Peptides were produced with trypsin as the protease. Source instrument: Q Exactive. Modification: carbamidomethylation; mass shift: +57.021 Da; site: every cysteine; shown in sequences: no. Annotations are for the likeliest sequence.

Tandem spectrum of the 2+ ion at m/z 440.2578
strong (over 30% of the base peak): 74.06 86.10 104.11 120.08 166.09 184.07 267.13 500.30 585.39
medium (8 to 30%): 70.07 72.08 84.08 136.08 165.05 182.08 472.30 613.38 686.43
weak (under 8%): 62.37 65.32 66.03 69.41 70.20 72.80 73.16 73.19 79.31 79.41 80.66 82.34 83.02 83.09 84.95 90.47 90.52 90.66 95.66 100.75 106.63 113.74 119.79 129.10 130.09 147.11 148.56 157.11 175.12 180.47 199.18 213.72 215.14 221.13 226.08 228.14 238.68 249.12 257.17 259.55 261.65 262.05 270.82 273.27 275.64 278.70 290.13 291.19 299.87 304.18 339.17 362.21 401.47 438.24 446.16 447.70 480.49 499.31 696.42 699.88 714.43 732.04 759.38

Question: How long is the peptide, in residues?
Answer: It contains 7 residues.

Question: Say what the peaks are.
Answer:
70.07,Imm-P
72.08,Imm-V
74.06,Imm-T
86.10,Imm-L/I
120.08,Imm-F
166.09,y1+
215.14,int. LT
249.12,y2-H2O+
267.13,y2+
304.18,b2+
362.21,y3-H2O+
472.30,a4+
500.30,b4+
585.39,a5+
613.38,b5+
686.43,a6+
696.42,b6-H2O+
714.43,b6+

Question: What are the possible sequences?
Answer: RFPVLTF
Certainty: high
Other possibilities: n/a

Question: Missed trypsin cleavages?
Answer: 1, after R1.

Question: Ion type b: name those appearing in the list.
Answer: b2, b4, b5 and b6.

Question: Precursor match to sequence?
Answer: The expected m/z is 440.2580, making the error -0.4 ppm.